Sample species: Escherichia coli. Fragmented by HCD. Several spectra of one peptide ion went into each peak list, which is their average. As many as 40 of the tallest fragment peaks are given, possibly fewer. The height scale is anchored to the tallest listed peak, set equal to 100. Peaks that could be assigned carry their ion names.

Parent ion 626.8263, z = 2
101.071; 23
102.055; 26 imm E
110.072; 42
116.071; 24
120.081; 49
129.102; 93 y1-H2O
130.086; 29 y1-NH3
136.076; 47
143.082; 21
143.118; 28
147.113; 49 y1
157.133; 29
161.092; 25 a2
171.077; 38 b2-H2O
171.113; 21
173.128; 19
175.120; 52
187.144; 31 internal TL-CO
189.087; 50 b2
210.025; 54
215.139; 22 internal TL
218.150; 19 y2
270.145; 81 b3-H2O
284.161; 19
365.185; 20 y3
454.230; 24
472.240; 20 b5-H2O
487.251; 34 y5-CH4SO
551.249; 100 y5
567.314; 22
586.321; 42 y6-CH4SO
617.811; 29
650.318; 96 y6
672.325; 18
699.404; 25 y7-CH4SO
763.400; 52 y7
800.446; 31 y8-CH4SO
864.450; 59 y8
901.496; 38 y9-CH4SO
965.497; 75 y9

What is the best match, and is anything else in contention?
STVTTLVGEM[Oxidation]AK - confident, 99%